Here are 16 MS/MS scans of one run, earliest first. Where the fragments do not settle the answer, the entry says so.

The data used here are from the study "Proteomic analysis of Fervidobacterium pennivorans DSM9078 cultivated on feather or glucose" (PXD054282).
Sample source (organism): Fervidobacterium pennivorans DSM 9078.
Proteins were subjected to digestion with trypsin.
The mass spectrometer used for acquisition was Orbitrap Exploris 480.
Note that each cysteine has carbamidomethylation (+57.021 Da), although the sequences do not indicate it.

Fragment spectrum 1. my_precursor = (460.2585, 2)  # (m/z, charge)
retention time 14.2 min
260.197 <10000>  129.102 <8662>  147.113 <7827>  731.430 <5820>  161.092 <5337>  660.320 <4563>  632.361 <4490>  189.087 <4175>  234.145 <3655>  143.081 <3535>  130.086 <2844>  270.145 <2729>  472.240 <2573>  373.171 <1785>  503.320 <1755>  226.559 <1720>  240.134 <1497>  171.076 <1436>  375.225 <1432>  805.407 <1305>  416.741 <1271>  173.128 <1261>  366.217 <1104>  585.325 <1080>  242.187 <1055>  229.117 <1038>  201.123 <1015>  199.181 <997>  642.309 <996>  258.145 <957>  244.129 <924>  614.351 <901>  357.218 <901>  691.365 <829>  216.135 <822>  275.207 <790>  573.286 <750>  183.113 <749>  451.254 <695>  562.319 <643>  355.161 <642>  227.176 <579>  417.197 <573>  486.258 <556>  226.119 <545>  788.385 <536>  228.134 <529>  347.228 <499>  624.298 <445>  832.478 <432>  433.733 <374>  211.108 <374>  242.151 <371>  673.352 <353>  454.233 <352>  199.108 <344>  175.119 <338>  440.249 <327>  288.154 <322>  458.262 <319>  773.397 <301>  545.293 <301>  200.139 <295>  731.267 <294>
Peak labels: 147.11 (y1) | 260.20 (y2) | 375.23 (y3) | 503.32 (y4) | 632.36 (y5) | 731.43 (y6) | 366.22 (y6++) | 832.48 (y7) | 416.74 (y7++) | 189.09 (b2) | 288.15 (b3) | 417.20 (b4) | 545.29 (b5) | 660.32 (b6) | 773.40 (b7) | 129.10 (y1-H2O) | 130.09 (y1-NH3) | 242.19 (y2-H2O) | 614.35 (y5-H2O) | 171.08 (b2-H2O) | 270.15 (b3-H2O) | 642.31 (b6-H2O) | 161.09 (a2) | 451.25 (parent-H2O++) | 173.13 (int(TV-CO)) | 183.11 (int(TV-H2O)) | 201.12 (int(TV)) | 211.11 (int(VE-H2O)) | 216.14 (int(KD-CO)) | 229.12 (int(VE)) | 240.13 (int(EK-H2O)) | 244.13 (int(KD)) | 258.15 (int(EK)) | 355.16 (int(EKD-H2O)) | 373.17 (int(EKD)) | 458.26 (int(TVEK)) | 472.24 (int(VEKD)) | 486.26 (int(EKDI))
Ranking: {"STVEKDIK": "99%"}
Chemical formula: C39H70N10O15
Organism: Fervidobacterium pennivorans
Termini: one end was not made by the enzyme

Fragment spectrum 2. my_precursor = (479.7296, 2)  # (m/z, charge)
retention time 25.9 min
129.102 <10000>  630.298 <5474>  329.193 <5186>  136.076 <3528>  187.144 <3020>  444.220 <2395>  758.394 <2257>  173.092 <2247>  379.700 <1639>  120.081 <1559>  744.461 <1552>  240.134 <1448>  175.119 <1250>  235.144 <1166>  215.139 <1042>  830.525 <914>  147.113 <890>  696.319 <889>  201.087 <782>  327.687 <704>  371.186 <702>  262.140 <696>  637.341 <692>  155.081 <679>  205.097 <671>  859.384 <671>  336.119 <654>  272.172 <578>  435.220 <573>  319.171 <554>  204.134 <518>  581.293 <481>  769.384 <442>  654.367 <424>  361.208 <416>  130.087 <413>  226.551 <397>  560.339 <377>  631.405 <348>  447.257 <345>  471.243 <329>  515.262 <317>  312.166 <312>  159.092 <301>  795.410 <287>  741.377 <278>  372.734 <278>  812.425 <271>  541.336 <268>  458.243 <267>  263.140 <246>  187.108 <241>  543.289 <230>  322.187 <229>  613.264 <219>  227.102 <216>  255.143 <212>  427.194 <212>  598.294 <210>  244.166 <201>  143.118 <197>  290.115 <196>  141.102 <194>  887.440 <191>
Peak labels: 147.11 (y1) | 262.14 (y2) | 361.21 (y3) | 581.29 (y5) | 696.32 (y6) | 859.38 (y7) | 263.14 (b2) | 129.10 (y1-H2O) | 130.09 (y1-NH3) | 235.14 (a2) | 136.08 (imm(Y))
Ranking: {"VYDGYVDK": "90%"}
Chemical formula: C44H63N9O15
Organism: Fervidobacterium pennivorans
Termini: one end was not made by the enzyme

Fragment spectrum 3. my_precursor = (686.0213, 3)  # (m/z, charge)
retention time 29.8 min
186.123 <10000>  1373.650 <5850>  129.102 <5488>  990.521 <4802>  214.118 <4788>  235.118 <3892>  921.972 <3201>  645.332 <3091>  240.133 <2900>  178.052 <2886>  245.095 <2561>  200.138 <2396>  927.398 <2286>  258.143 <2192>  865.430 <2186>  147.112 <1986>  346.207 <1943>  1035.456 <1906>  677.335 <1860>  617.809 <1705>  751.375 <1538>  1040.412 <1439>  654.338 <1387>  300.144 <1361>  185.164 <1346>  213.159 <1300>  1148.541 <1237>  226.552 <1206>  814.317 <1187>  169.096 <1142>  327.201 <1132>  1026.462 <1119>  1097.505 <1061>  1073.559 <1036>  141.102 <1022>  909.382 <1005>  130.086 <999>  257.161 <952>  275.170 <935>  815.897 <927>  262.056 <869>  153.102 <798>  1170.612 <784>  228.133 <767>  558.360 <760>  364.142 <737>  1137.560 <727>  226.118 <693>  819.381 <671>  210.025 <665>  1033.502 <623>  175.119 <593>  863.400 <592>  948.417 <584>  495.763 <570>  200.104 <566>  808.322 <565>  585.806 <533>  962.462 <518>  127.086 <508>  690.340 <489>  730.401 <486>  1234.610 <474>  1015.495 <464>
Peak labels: 175.12 (y1) | 690.34 (y5) | 819.38 (y6) | 948.42 (y7) | 1035.46 (y8) | 1148.54 (y9) | 1373.65 (y11) | 751.38 (y12++) | 815.90 (y13++) | 865.43 (y14++) | 921.97 (y15++) | 214.12 (b2) | 327.20 (b3) | 186.12 (a2)
Ranking: {"NVIVEKPQLSEEEEKER": "99%"}
Chemical formula: C87H146N24O33
Organism: Fervidobacterium pennivorans
Termini: one end was not made by the enzyme

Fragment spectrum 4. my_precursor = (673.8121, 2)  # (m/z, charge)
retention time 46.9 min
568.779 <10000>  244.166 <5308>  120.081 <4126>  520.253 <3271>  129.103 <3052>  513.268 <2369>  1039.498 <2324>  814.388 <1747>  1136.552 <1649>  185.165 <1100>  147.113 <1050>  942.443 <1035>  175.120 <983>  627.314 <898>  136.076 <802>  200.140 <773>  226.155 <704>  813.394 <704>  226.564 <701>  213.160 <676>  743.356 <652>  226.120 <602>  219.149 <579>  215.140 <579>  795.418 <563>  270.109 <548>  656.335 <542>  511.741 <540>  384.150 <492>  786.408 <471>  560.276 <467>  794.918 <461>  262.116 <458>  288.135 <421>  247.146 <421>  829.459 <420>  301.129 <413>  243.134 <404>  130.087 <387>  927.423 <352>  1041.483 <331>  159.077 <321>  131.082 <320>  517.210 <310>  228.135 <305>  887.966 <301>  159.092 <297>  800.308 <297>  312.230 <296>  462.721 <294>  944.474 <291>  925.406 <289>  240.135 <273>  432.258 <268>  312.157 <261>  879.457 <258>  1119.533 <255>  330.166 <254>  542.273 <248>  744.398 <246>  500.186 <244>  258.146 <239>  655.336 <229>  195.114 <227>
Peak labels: 147.11 (y1) | 244.17 (y2) | 513.27 (y5) | 627.31 (y6) | 813.39 (y7) | 927.42 (y8) | 1041.48 (y9) | 159.08 (b2) | 129.10 (y1-H2O) | 130.09 (y1-NH3) | 226.16 (y2-H2O) | 288.14 (b3-H2O) | 517.21 (b5-NH3) | 131.08 (a2) | 270.11 (int(PGD)) | 384.15 (int(NPGD)) | 120.08 (imm(F)) | 159.09 (imm(W))
Ranking: {"GTFNNWNPGDPK": "99%"}
Chemical formula: C60H83N17O19
Organism: Fervidobacterium pennivorans
Termini: one end was not made by the enzyme

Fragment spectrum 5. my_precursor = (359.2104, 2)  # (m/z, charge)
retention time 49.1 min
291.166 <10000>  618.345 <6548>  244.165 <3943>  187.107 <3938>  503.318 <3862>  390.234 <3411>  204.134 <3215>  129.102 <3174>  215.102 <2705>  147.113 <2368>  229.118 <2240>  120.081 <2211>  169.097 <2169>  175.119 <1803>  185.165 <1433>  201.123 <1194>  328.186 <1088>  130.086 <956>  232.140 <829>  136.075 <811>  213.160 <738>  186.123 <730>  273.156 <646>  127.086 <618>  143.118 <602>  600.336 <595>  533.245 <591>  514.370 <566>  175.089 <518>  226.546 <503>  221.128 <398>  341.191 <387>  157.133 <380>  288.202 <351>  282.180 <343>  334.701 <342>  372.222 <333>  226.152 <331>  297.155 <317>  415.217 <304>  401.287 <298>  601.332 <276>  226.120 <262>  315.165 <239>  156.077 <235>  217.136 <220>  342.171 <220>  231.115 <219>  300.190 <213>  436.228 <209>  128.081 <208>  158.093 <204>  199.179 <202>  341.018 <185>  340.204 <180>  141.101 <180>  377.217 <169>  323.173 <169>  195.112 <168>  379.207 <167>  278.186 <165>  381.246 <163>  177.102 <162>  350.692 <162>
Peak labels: 147.11 (y1) | 204.13 (y2) | 291.17 (y3) | 390.23 (y4) | 503.32 (y5) | 618.35 (y6) | 215.10 (b2) | 328.19 (b3) | 129.10 (y1-H2O) | 130.09 (y1-NH3) | 186.12 (y2-H2O) | 273.16 (y3-H2O) | 372.22 (y4-H2O) | 600.34 (y6-H2O) | 187.11 (a2) | 300.19 (a3) | 185.17 (int(LV-CO)) | 201.12 (int(DL-CO)) | 213.16 (int(LV)) | 229.12 (int(DL)) | 415.22 (int(DLVS))
Ranking: {"VDLVSGK": "99%"}
Chemical formula: C31H56N8O11
Organism: Fervidobacterium pennivorans
Termini: one end was not made by the enzyme

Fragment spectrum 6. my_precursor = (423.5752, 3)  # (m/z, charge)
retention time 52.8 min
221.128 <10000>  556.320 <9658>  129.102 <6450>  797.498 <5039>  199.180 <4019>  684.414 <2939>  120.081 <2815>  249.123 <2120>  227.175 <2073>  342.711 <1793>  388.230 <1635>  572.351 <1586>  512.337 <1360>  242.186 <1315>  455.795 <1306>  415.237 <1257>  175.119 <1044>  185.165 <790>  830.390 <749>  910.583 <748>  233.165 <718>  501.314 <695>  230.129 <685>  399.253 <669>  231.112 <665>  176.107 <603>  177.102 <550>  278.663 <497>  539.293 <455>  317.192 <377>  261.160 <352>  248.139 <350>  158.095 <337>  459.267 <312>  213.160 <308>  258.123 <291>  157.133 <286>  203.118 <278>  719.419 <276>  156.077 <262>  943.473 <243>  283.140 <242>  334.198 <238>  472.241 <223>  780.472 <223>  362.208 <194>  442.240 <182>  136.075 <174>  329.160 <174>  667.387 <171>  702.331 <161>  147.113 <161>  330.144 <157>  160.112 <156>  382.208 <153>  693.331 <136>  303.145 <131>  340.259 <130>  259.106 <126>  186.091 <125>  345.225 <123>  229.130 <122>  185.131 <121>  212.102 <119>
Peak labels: 156.08 (y1) | 303.15 (y2) | 702.33 (y6) | 830.39 (y8) | 943.47 (y9) | 472.24 (y9++) | 213.16 (b2) | 185.17 (a2) | 120.08 (imm(F))
Ranking: {"VIILGAAGRDFH": "60%", "anything else": "40%"}

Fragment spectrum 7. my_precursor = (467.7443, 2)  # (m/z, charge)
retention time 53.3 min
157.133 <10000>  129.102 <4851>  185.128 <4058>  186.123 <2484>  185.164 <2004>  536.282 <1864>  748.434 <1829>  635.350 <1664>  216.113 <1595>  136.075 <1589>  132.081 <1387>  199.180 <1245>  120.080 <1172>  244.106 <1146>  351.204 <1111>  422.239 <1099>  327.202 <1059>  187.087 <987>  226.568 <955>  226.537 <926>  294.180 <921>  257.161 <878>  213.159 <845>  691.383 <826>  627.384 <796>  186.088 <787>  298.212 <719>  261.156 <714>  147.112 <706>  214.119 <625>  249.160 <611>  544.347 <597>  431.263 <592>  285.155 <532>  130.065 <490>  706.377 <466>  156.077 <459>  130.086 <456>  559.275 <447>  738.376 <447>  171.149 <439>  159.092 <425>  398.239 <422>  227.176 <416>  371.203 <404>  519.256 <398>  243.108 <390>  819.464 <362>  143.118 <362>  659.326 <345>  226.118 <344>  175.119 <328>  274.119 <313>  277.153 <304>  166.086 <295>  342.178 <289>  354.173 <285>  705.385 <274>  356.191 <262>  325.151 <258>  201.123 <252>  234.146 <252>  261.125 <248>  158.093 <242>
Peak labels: 147.11 (y1) | 261.16 (y2) | 431.26 (y4) | 544.35 (y5) | 691.38 (y6) | 244.11 (b2) | 129.10 (y1-H2O) | 130.09 (y1-NH3) | 627.38 (y6-CH4SO) | 216.11 (a2) | 159.09 (imm(W))
Ranking: {"GWM(ox)LGINK": "85%", "anything else": "15%"}
Chemical formula: C42H67N11O11S
Organism: Fervidobacterium pennivorans
Termini: one end was not made by the enzyme

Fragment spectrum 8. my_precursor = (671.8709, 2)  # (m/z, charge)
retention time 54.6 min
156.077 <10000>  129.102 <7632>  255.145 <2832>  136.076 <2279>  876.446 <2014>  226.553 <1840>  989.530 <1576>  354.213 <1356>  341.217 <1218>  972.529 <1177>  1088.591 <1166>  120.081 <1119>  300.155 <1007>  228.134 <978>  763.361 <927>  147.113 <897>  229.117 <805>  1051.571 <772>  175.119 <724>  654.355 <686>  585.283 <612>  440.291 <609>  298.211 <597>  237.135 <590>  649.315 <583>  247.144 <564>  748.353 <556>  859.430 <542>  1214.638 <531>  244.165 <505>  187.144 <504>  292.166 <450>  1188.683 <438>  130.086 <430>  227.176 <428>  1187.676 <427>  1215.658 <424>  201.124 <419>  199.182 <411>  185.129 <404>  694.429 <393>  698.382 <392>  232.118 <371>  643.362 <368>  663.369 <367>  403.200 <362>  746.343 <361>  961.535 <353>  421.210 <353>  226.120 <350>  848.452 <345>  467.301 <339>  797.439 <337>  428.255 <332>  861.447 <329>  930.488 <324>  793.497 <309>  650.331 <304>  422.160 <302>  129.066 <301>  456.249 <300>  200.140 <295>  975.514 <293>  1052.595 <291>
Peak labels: 156.08 (y1) | 255.15 (y2) | 354.21 (y3) | 467.30 (y4) | 694.43 (y6) | 793.50 (y7) | 1051.57 (y9) | 1214.64 (y10) | 292.17 (b2) | 421.21 (b3) | 649.32 (b5) | 763.36 (b6) | 876.45 (b7) | 989.53 (b8) | 1088.59 (b9) | 1187.68 (b10) | 237.14 (y2-H2O) | 403.20 (b3-H2O) | 746.34 (b6-NH3) | 859.43 (b7-NH3) | 848.45 (a7) | 961.54 (a8) | 663.37 (parent-NH3++) | 199.18 (int(LI-CO)) | 200.14 (int(NL-CO)) | 201.12 (int(EV-CO)) | 227.18 (int(LI)) | 228.13 (int(NL)) | 229.12 (int(EV)) | 341.22 (int(NLI)) | 136.08 (imm(Y)) | 1188.68 (b10 iso1)
Ranking: {"KYEEVNLIVVH": "99%"}
Chemical formula: C62H99N15O18
Organism: Fervidobacterium pennivorans
Termini: one end was not made by the enzyme

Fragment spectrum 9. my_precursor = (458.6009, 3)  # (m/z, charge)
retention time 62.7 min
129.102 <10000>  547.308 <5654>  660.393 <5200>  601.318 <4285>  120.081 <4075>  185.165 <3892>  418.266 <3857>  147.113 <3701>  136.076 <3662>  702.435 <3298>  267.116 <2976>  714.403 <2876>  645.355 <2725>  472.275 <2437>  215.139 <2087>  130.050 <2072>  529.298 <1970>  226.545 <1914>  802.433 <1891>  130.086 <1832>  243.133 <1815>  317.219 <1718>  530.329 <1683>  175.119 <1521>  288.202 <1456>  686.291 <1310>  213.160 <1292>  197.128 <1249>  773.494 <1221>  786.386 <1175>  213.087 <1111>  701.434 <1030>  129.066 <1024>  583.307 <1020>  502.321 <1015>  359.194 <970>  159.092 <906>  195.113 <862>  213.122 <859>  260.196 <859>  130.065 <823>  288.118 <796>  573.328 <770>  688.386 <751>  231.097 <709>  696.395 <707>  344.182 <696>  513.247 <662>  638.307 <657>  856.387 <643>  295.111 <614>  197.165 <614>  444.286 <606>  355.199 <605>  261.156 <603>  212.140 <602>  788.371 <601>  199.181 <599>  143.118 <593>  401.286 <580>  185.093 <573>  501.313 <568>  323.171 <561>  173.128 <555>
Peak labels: 147.11 (y1) | 260.20 (y2) | 317.22 (y3) | 418.27 (y4) | 547.31 (y5) | 660.39 (y6) | 359.19 (b3) | 472.28 (b4) | 601.32 (b5) | 714.40 (b6) | 529.30 (b9++) | 129.10 (y1-H2O) | 130.09 (y1-NH3) | 212.14 (b2-H2O) | 213.12 (b2-NH3) | 583.31 (b5-H2O) | 696.40 (b6-H2O) | 573.33 (a5) | 288.12 (int(ETG)) | 344.18 (int(TEI))
Ranking: {"KTEIEILETGLK": "99%"}
Chemical formula: C61H108N14O21
Organism: Fervidobacterium pennivorans
Termini: one end was not made by the enzyme

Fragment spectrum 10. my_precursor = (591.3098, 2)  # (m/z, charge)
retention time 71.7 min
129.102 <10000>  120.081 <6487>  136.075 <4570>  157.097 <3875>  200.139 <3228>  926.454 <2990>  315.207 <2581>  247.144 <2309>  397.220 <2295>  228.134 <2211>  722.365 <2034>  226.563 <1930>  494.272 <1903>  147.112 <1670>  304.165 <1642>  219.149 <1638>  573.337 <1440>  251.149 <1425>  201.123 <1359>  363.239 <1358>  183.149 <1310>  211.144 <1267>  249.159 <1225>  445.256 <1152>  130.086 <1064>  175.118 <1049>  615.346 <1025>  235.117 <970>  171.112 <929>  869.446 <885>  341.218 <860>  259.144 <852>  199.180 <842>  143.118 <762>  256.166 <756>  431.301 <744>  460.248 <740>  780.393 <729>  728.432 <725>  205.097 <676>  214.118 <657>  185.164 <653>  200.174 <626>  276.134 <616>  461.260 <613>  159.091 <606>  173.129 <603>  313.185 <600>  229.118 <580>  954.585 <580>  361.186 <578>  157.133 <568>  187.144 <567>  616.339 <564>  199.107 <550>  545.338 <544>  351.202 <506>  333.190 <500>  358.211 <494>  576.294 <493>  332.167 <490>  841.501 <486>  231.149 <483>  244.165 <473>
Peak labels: 397.22 (y3) | 494.27 (y4) | 722.37 (y6) | 926.45 (y8) | 157.10 (b2) | 256.17 (b3) | 313.19 (b4) | 129.10 (a2) | 304.17 (int(VGF)) | 445.26 (int(PPHL)) | 120.08 (imm(F))
Ranking: {"GVVGFMPPHLQ": "99%"}
Chemical formula: C55H84N14O13S
Organism: Fervidobacterium pennivorans
Termini: one end was not made by the enzyme

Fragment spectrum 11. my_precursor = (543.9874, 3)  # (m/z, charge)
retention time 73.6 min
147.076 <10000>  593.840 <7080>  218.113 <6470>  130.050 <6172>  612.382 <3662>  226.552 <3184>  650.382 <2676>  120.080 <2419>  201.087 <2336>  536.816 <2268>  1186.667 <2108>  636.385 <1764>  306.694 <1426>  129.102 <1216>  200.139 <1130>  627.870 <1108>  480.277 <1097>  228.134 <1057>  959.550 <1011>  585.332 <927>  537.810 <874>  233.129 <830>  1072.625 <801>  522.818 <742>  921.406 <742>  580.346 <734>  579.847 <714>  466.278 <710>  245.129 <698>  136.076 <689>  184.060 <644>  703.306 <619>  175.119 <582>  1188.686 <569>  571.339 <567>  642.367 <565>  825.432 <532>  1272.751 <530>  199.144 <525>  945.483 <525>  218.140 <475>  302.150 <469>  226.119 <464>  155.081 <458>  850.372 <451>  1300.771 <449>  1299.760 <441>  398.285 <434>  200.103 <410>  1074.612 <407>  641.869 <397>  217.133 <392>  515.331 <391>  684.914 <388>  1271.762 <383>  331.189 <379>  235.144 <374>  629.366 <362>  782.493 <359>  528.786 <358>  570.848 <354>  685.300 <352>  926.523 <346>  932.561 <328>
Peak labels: 147.08 (y1) | 218.11 (y2) | 398.29 (b3) | 959.55 (b8) | 480.28 (b8++) | 1072.63 (b9) | 536.82 (b9++) | 1186.67 (b10) | 593.84 (b10++) | 1299.76 (b11) | 650.38 (b11++) | 130.05 (y1-NH3) | 200.10 (y2-H2O) | 201.09 (y2-NH3) | 585.33 (b10-NH3++) | 641.87 (b11-NH3++) | 1271.76 (a11) | 155.08 (int(GP)) | 200.14 (int(LN-CO)) | 217.13 (int(PF-CO)) | 228.13 (int(LN)) | 245.13 (int(PF)) | 302.15 (int(GPF)) | 120.08 (imm(F)) | 136.08 (imm(Y)) | 642.37 (b11-NH3++ iso1) | 1300.77 (b11 iso1)
Ranking: {"LKRPYGPFLNIIAQ": "99%"}
Chemical formula: C78H124N20O18
Organism: Fervidobacterium pennivorans
Termini: one end was not made by the enzyme

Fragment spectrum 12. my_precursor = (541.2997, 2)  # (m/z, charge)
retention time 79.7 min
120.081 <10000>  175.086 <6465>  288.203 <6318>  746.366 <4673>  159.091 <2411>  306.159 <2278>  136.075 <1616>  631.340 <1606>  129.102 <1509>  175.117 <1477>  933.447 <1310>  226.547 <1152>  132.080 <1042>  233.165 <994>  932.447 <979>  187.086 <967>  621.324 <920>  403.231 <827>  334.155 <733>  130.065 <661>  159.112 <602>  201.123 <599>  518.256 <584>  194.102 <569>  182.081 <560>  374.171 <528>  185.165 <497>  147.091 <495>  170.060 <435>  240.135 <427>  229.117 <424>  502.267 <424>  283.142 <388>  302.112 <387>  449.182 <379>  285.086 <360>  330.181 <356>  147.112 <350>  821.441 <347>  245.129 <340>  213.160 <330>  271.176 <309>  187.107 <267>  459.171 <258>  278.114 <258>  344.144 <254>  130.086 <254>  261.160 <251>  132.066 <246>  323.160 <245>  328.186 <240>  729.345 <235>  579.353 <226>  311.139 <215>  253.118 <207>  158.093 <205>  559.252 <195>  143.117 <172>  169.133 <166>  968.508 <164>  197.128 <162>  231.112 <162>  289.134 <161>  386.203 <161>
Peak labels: none
Ranking: unidentified

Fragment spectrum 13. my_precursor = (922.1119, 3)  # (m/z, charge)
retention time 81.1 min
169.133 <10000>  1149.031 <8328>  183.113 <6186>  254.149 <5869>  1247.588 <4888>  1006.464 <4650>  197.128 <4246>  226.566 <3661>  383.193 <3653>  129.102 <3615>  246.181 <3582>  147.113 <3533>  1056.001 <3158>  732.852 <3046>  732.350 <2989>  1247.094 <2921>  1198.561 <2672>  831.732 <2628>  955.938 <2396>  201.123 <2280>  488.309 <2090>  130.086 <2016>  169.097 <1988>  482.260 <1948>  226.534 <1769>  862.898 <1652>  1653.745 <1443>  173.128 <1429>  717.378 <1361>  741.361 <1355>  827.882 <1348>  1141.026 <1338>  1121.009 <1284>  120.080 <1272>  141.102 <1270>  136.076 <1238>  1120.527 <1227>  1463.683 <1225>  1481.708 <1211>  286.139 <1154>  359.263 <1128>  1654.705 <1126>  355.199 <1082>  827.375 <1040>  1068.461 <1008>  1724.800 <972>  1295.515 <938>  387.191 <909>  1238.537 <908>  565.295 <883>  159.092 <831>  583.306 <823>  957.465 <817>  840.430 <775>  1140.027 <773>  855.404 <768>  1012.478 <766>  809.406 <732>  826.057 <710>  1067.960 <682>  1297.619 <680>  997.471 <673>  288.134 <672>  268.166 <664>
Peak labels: 147.11 (y1) | 246.18 (y2) | 359.26 (y3) | 488.31 (y4) | 717.38 (y6) | 1481.71 (y11) | 741.36 (y11++) | 1653.75 (y13) | 827.38 (y13++) | 1724.80 (y14) | 862.90 (y14++) | 955.94 (y15++) | 1006.46 (y16++) | 1056.00 (y17++) | 1120.53 (y18++) | 1149.03 (y19++) | 1198.56 (y20++) | 1247.09 (y21++) | 831.73 (y21+++) | 855.40 (y22+++) | 201.12 (b2) | 129.10 (y1-H2O) | 130.09 (y1-NH3) | 1463.68 (y11-H2O) | 732.35 (y11-H2O++) | 732.85 (y11-NH3++) | 997.47 (y16-H2O++) | 1140.03 (y19-H2O++) | 183.11 (b2-H2O) | 254.15 (b3-H2O) | 173.13 (a2) | 141.10 (int(AP-CO)) | 169.10 (int(AP)) | 169.13 (int(PV-CO)) | 197.13 (int(PV)) | 268.17 (int(APV)) | 286.14 (int(VGE)) | 288.13 (int(TW)) | 355.20 (int(SAPV)) | 383.19 (int(PVGE)) | 387.19 (int(GEVT)) | 482.26 (int(PVGEV)) | 583.31 (int(PVGEVT)) | 136.08 (imm(Y)) | 159.09 (imm(W)) | 827.88 (y13++ iso1) | 1247.59 (y21++ iso1)
Ranking: {"LSAPVGEVTWAGDW(ox)QRYDNDEIVK": "70%", "anything else": "30%"}

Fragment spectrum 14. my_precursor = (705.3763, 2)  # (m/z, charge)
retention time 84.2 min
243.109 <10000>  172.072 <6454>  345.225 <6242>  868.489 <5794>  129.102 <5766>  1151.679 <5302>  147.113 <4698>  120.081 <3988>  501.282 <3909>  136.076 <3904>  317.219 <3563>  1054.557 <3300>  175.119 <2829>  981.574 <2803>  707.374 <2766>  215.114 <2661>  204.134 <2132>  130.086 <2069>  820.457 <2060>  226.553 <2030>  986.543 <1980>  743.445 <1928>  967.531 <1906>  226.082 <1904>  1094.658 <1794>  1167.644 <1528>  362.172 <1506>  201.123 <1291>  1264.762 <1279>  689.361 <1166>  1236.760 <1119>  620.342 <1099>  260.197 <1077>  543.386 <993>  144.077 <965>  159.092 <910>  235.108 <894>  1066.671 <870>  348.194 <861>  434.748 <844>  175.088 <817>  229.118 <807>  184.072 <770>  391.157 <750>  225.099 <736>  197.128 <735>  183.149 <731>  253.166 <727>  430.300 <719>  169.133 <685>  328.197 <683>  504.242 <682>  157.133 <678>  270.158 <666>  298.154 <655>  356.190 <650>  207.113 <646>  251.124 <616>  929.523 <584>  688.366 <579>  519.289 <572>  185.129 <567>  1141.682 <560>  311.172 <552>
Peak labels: 147.11 (y1) | 204.13 (y2) | 317.22 (y3) | 519.29 (y4) | 620.34 (y5) | 707.37 (y6) | 820.46 (y7) | 967.53 (y8) | 1054.56 (y9) | 1167.64 (y10) | 172.07 (b2) | 243.11 (b3) | 356.19 (b4) | 129.10 (y1-H2O) | 130.09 (y1-NH3) | 501.28 (y4-H2O) | 689.36 (y6-H2O) | 225.10 (b3-H2O) | 226.08 (b3-NH3) | 144.08 (a2) | 215.11 (a3) | 328.20 (a4) | 157.13 (int(AL-CO)) | 185.13 (int(AL)) | 201.12 (int(LS)) | 207.11 (int(SF-CO)) | 235.11 (int(SF)) | 348.19 (int(LSF)) | 504.24 (int(ISTW(ox))) | 120.08 (imm(F)) | 159.09 (imm(W))
Ranking: {"NGALSFISTW(ox)IGK": "90%"}
Chemical formula: C65H100N16O19
Organism: Fervidobacterium pennivorans

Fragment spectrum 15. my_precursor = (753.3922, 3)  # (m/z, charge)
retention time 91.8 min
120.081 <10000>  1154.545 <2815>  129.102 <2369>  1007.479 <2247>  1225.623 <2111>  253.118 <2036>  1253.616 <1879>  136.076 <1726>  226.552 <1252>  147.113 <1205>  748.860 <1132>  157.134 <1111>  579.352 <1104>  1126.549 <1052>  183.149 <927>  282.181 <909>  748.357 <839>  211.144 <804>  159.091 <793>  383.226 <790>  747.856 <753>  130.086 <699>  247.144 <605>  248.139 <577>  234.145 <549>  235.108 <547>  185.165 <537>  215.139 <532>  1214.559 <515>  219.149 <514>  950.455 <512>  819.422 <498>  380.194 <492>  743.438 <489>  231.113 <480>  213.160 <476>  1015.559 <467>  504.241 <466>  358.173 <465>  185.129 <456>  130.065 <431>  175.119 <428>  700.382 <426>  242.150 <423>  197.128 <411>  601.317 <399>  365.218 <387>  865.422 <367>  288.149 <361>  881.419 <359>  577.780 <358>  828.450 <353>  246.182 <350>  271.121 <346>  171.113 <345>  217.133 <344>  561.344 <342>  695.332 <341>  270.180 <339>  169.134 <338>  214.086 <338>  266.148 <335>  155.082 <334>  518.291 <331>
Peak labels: 147.11 (y1) | 234.15 (y2) | 743.44 (y6) | 129.10 (y1-H2O) | 130.09 (y1-NH3) | 358.17 (b3-NH3) | 248.14 (a2) | 120.08 (imm(F)) | 136.08 (imm(Y)) | 159.09 (imm(W))
Ranking: {"QFVAGPFYASDGFKPWLISK": "50%", "anything else": "50%"}

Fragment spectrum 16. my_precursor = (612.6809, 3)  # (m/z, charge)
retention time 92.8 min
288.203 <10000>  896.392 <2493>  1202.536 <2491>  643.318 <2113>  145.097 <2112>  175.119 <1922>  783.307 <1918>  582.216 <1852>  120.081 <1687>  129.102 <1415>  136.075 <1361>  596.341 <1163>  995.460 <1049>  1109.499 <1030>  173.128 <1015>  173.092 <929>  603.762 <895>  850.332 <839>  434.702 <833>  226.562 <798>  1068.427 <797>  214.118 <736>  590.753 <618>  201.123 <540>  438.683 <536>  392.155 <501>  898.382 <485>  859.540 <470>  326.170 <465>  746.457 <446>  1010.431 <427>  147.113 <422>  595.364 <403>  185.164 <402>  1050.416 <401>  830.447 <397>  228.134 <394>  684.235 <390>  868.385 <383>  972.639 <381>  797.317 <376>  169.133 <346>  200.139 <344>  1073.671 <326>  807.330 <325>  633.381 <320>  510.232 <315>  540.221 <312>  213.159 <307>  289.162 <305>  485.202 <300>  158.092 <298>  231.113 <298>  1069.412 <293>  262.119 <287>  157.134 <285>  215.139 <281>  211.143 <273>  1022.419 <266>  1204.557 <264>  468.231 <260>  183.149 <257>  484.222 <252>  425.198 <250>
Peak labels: 147.11 (y1) | 633.38 (y5) | 746.46 (y6) | 859.54 (y7) | 1073.67 (y9) | 173.09 (b2) | 129.10 (y1-H2O) | 145.10 (a2) | 120.08 (imm(F))
Ranking: {"TASIFNETLLLNMIKK": "90%"}
Chemical formula: C83H142N20O24S
Organism: Fervidobacterium pennivorans
Termini: one end was not made by the enzyme